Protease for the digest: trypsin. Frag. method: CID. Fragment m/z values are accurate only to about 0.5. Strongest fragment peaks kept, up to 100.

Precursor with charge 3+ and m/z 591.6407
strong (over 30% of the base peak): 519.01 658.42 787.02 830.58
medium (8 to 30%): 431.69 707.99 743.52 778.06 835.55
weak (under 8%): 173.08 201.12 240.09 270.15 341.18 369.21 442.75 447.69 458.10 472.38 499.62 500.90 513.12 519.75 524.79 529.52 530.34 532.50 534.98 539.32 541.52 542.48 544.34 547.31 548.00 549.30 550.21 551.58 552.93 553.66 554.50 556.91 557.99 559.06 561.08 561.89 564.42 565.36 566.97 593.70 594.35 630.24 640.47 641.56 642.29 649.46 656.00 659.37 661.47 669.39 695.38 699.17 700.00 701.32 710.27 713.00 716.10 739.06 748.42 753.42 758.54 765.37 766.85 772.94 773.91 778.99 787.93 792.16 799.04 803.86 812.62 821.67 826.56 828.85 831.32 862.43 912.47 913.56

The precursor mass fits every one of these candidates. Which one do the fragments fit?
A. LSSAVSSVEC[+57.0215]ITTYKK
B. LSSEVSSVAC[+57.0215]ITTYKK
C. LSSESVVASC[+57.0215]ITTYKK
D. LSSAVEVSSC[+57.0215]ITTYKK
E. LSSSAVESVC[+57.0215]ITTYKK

It is D, LSSAVEVSSC[+57.0215]ITTYKK. Matched b and y ion counts: 12 for A, 10 for B, 11 for C, 16 for D and 11 for E.

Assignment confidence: 0.99
Marked peaks: 201.12 [b2], 472.38 [y12+++], 539.32 [y4], 544.34 [y9++], 593.70 [y10++], 649.46 [y11-H2O++], 658.42 [y11++], 707.99 [y12++], 743.52 [y13++], 778.06 [y14-H2O++], 787.02 [y14++], 830.58 [y15++]